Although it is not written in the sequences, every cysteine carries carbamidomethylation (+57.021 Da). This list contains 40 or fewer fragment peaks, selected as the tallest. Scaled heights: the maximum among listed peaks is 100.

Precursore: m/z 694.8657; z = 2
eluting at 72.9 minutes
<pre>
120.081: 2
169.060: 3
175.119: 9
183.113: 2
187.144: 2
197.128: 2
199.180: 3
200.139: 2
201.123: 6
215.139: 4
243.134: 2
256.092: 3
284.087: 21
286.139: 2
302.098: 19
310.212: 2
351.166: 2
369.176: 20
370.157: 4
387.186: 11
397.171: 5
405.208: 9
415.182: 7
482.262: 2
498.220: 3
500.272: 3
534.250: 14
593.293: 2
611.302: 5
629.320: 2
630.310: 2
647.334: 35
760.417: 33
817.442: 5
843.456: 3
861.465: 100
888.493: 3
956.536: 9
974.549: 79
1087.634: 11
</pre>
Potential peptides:
- EGDILTLLETER (0.99)
Elemental formula: C59H101N15O23
Bond coverage: 8 of 11
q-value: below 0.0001
Measured neutral mass: 1387.717 Da
Stretches of unproven order: E1-D3, T10-E11
Explained peaks: 169.060 = b2-H2O | 175.119 = y1 | 187.144 = internal LT-CO | 197.128 = internal LT-H2O | 215.139 = internal LT | 243.134 = internal LE | 284.087 = b3-H2O | 286.139 = internal GDI | 302.098 = b3 | 387.186 = a4 | 397.171 = b4-H2O | 405.208 = y3 | 415.182 = b4 | 534.250 = y4 | 611.302 = b6-H2O | 630.310 = y5-NH3 | 647.334 = y5 | 760.417 = y6 | 843.456 = y7-H2O | 861.465 = y7 | 956.536 = y8-H2O | 974.549 = y8 | 1087.634 = y9

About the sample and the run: The biological material was derived from Schistosoma mansoni. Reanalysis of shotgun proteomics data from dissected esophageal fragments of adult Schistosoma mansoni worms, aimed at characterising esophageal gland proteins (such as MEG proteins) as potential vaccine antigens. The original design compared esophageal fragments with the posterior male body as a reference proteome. Recorded for this sample: material: esophageal fragment of adult worm; time: adult, 45 days after mouse infection. Enzyme: trypsin. These spectra were measured on Q Exactive HF.